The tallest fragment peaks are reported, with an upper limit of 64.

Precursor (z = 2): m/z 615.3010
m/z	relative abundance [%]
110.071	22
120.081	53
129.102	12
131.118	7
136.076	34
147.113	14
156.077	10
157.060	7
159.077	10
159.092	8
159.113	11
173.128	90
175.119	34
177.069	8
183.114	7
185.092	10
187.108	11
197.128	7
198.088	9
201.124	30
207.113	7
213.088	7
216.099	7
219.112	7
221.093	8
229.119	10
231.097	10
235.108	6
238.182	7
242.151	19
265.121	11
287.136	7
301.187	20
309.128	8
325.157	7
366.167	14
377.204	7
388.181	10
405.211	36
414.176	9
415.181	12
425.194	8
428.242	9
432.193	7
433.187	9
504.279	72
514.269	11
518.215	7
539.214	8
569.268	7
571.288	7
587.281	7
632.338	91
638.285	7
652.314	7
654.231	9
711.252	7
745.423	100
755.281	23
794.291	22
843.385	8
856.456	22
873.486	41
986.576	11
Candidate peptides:
  ASGPDGATGRGQR | 45%
  GTGRGGGGGGGGGAPR picked at isotope +2 | 5%
Peak labels under the best match: {"b2": 159.08, "y1": 175.12, "b3-H2O": 198.09, "b3": 216.10}

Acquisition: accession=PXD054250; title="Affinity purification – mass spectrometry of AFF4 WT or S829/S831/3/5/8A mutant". Derived from Homo sapiens. Sample conditions: strain: HEK293T; material: cells; treatment: insulin; dose: 100 nM; time: 30 min; extract: anti-FLAG immunoprecipitation. Peptides were generated by digestion with trypsin. Data were collected on Orbitrap Fusion Lumos. Note that fragments of known charge are reported as if singly charged.